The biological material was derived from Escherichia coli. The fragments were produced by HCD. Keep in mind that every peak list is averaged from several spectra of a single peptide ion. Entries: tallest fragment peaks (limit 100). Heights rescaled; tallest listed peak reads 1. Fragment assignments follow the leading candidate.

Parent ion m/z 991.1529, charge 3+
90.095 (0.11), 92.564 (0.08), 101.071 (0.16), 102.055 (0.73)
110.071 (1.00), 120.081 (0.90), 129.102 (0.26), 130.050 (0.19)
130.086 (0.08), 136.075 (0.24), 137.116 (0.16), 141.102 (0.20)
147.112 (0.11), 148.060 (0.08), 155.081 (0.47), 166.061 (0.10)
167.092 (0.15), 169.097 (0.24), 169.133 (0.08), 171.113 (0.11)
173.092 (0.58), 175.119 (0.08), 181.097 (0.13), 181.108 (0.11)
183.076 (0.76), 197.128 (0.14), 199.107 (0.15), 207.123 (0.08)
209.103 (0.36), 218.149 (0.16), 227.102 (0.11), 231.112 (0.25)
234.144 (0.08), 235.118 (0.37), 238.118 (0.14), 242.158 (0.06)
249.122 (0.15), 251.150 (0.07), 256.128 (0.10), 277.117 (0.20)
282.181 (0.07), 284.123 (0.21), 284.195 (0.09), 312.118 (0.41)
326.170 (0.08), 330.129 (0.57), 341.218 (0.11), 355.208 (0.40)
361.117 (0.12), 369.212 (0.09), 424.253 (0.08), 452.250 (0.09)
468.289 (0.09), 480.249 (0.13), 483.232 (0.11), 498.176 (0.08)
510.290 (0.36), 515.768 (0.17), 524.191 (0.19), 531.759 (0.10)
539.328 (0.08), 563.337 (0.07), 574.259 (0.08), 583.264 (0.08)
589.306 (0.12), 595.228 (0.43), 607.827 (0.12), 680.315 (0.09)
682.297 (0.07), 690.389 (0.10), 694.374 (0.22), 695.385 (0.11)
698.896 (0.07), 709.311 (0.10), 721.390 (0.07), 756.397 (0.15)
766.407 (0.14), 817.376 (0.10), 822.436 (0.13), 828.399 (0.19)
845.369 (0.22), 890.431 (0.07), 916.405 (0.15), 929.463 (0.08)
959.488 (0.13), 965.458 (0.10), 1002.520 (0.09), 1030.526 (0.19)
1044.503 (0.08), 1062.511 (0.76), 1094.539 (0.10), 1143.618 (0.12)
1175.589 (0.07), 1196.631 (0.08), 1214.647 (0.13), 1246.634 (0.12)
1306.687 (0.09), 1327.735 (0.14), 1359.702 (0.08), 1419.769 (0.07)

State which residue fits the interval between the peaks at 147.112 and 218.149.
A difference of 71.037 is observed; it matches alanine (A), residue mass 71.037.

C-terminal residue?
K, that is, lysine.

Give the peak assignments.
147.11 y1
218.15 y2
355.21 y3
468.29 y4
539.33 y5
828.40 y7
965.46 y8
483.23 y8++
1062.51 y9
531.76 y9++
1175.59 y10
1246.63 y11
330.13 b3
129.10 y1-H2O
130.09 y1-NH3
1044.50 y9-H2O
183.08 b2-H2O
312.12 b3-H2O
102.06 a1
173.09 a2
171.11 int(GI)
181.11 int(HA-CO)
207.12 int(PH-CO)
209.10 int(HA)
235.12 int(PH)
249.12 int(EF-CO)
251.15 int(IH)
277.12 int(EF)
282.18 int(AIP)
361.12 int(C(cam)EA)
498.18 int(HC(cam)EA)
524.19 int(PHC(cam)E)
595.23 int(PHC(cam)EA)
101.07 imm. Q
110.07 imm. H
120.08 imm. F

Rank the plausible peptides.
EAEFPT(ac)GIM(ox)LEQHAIAIPHC(cam)EAIHAK - 0.98

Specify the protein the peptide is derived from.
PTS system galactitol-specific EIIA component (gatA, P69828), residues 44 to 69.

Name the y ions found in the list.
y1, y2, y3, y4, y5, y7, y8, y9, y10 and y11.

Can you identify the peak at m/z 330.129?
The peak at m/z 330.129 comes from b3, that is, the first 3 residues (EAE), charge 1+.